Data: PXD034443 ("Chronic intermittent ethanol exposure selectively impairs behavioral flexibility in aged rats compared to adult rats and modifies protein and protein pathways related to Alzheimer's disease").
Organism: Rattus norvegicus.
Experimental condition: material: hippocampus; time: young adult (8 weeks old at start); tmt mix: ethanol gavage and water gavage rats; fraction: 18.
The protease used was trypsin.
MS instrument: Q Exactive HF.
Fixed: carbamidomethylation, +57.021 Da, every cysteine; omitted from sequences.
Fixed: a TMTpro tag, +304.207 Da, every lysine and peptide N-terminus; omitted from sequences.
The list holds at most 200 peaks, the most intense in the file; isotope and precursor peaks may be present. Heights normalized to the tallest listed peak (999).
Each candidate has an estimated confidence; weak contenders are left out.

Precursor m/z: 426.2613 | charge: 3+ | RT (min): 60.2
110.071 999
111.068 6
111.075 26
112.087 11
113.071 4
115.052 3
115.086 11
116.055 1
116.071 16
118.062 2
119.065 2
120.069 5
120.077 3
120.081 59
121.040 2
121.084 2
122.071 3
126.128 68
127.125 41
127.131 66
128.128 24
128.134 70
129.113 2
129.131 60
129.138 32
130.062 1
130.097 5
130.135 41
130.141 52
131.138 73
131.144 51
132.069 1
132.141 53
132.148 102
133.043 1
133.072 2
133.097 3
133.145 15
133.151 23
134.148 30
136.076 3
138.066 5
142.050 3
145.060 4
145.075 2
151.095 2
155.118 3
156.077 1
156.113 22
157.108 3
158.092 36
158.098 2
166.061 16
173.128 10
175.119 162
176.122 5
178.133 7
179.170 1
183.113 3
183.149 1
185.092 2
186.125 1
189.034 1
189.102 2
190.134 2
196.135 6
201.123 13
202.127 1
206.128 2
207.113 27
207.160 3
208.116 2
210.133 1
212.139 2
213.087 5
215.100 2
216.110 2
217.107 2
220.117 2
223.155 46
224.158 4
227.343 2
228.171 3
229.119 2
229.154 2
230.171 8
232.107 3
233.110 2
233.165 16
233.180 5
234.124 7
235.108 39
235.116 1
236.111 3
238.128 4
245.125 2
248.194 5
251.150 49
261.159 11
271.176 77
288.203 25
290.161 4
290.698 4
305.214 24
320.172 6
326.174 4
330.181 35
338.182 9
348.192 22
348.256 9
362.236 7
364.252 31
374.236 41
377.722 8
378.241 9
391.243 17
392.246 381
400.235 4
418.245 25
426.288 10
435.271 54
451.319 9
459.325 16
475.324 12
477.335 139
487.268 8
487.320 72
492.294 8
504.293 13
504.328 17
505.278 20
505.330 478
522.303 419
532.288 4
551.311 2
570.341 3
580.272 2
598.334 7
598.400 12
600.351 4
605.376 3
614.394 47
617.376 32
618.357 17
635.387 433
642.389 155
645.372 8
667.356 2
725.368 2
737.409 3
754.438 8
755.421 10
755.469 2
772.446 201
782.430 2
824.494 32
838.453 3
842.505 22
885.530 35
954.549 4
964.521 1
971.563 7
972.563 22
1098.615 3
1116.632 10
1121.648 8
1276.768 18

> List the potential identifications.
SIHLSFLR - 99%

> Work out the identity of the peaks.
[(110.071, "imm. H"), (111.075, "imm. H isotope"), (112.087, "imm. R-NH3"), (120.081, "imm. F"), (121.084, "imm. F isotope"), (126.128, "reporter"), (127.125, "reporter"), (127.131, "reporter"), (128.128, "reporter"), (128.134, "reporter"), (129.113, "imm. R"), (129.131, "reporter"), (129.138, "reporter"), (130.135, "reporter"), (130.141, "reporter"), (131.138, "reporter"), (131.144, "reporter"), (132.141, "reporter"), (132.148, "reporter"), (133.145, "reporter"), (133.151, "reporter"), (134.148, "reporter"), (157.108, "y1-H2O"), (158.092, "y1-NH3"), (173.128, "internal LS-CO"), (175.119, "y1"), (176.122, "y1 isotope"), (183.113, "internal LS-H2O"), (201.123, "internal LS"), (202.127, "internal LS isotope"), (207.113, "internal SF-CO"), (208.116, "internal SF-CO isotope"), (223.155, "internal IH-CO"), (224.158, "internal IH-CO isotope"), (233.165, "internal FL-CO"), (235.108, "internal SF"), (236.111, "internal SF isotope"), (251.150, "internal IH"), (261.159, "internal FL"), (271.176, "y2-NH3"), (288.203, "y2"), (305.214, "tag ion"), (320.172, "internal HLS-H2O"), (330.181, "internal LSF-H2O"), (338.182, "internal HLS"), (348.192, "internal LSF"), (364.252, "a1"), (377.722, "y6-H2O++"), (378.241, "b4++"), (392.246, "b1"), (418.245, "y3-NH3"), (435.271, "y3"), (477.335, "a2"), (487.320, "b2-H2O"), (504.293, "y4-H2O"), (505.278, "y4-NH3"), (505.330, "b2"), (522.303, "y4"), (614.394, "a3"), (617.376, "y5-H2O"), (618.357, "y5-NH3"), (635.387, "y5"), (642.389, "b3"), (754.438, "y6-H2O"), (755.421, "y6-NH3"), (755.469, "b4"), (772.446, "y6"), (824.494, "b5-H2O"), (842.505, "b5"), (885.530, "y7"), (971.563, "b6-H2O"), (1276.768, "parent")]